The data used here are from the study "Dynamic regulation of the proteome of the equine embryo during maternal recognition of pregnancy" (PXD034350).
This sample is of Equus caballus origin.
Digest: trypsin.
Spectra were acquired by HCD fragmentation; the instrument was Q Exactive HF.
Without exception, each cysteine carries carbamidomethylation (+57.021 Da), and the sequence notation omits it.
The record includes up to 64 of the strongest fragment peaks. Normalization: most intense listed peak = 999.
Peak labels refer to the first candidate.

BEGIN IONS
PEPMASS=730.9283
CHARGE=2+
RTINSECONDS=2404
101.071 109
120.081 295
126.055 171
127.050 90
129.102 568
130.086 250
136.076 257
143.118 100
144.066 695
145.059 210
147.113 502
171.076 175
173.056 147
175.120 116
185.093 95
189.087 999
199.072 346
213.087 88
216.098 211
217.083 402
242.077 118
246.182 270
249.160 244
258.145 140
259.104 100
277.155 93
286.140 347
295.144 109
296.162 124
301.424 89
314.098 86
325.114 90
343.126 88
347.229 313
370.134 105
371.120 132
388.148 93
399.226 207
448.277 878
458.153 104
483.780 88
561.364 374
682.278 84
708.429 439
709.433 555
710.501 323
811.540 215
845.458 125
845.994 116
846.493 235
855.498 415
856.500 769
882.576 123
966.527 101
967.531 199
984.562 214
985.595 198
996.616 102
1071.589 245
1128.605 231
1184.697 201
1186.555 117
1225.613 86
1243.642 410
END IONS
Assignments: y(1) at 175.120, y(6) at 710.501, y(7) at 811.540, y(8) at 882.576, y(9) at 996.616, y(11) at 1184.697, b(2) at 277.155, a(2) at 249.160, Y immonium at 136.076
Matches:
1. LYSTNATPLVLLR [0.90]
PTMs: none | Chemical formula: C67H113N17O19 | Theoretical neutral mass: 1459.8399 Da | Error: +1.5 ppm | Share of listed intensity explained: 11% | Bond coverage: 6 of 12 | Source protein: Ubiquinone biosynthesis monooxygenase COQ6, mitochondrial (COQ6, F6W424) | Location: 503-515 | Species: Equus caballus | Neutral mass: 1459.842 Da | Residues whose order the peaks leave open: L1-Y2, S3-T4, P8-L12